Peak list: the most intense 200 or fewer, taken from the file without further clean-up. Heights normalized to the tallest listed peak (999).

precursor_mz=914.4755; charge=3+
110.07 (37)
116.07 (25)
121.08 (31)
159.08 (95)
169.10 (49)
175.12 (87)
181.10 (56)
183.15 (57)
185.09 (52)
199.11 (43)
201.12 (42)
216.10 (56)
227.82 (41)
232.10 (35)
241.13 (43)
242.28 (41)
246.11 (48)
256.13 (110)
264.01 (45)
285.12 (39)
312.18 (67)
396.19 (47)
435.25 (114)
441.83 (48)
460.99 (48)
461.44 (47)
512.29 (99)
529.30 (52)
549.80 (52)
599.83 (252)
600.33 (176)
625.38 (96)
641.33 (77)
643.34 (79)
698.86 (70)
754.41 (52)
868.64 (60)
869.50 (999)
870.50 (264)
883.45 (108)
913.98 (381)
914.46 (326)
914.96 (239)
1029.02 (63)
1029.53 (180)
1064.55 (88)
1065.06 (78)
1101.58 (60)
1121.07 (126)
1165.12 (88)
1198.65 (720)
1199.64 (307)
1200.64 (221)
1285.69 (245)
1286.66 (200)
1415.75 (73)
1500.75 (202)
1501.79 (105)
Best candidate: TGSPASLASNLEISQSPTMPFLSLHR
Estimated probability: 99%
Competing matches: none
Modifications: none
Error: +7.0 ppm
Backbone bonds with an ion: 14 of 25
Taxon: Homo sapiens
Observed mass: 2740.405 Da
Residues whose order the peaks leave open: T1-G2, P4-S6, S9-I13, S14-Q15, T18-M19, P20-F21, S23-L24
Peak annotations: 869.50 [y7], 1198.65 [y10], 870.50 [y7+i], 599.83 [y10²⁺], 1285.69 [y11], 1500.75 [y13], 600.33 [y10²⁺+i], 1121.07 [y20²⁺], 435.25 [y7²⁺], 256.13 [int SPA], 512.29 [y4], 625.38 [y5], 159.08 [b2], 1064.55 [y19²⁺], 175.12 [y1], 643.34 [y11²⁺], 1065.06 [y19²⁺+i], 698.86 [y12-NH3²⁺], 312.18 [y2], 1029.02 [y18²⁺], 1101.58 [y9], 216.10 [int SQ], 181.10 [int PT-H2O], 185.09 [int SP], 169.10 [int PA], 246.11 [b3], 396.19 [b5-H2O], 199.11 [int PT], 201.12 [int SL], 110.07 [H immonium]

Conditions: The sample material stems from Homo sapiens. MS2 fragmentation method: HCD.